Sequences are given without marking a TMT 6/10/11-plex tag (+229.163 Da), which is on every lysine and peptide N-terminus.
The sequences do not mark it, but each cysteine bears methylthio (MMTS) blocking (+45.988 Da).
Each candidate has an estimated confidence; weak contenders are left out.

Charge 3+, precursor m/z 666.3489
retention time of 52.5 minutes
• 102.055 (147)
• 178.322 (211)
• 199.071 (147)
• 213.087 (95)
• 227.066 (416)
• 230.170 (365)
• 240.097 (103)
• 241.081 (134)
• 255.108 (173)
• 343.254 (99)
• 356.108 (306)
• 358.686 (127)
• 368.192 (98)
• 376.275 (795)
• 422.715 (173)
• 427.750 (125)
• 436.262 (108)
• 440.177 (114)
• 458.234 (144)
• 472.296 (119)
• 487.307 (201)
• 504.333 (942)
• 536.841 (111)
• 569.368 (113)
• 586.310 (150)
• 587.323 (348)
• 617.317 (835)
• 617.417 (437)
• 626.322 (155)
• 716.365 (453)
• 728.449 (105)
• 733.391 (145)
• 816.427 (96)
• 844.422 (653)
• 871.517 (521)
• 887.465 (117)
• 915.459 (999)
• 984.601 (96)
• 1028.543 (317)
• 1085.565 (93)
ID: IEDEQALGS[+79.9663]QLQK - almost certain
Chemical formula: C77[13C]8H144N19[15N]2O31P
Calculated mass: 1996.0284 Da
Error: -1.8 ppm
Matched intensity: 64%
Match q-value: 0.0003
Source protein: Myosin-7 (Myh7, Q91Z83)
Location: 1094-1106
Neutral mass: 1996.025 Da
Order taken from the database: S9-Q10
Peaks accounted for: [(102.06, "Imm-E"), (230.17, "cleaved tag"), (343.25, "b1"), (376.28, "y1"), (436.26, "y6-H3PO4(2+)"), (472.30, "b2"), (487.31, "y2-NH3"), (504.33, "y2"), (587.32, "b3"), (617.42, "y3"), (716.37, "b4"), (728.45, "y4-NH3"), (816.43, "a5"), (844.42, "b5"), (871.52, "y6-H3PO4"), (887.47, "a6"), (915.46, "b6"), (984.60, "y7-H3PO4"), (1028.54, "b7"), (1085.57, "b8")]

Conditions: The biological source of the sample is Mus musculus. Experimental condition: strain: C57BL/6J; material: quadriceps muscle; extract: TiO2 phosphopeptide enrichment (acetyl-lysine flow-through); sex: female; mixed groups: young, aged, aged + Corylin, pooled reference. Protein cleavage by trypsin. Spectra were acquired on Orbitrap Fusion Lumos.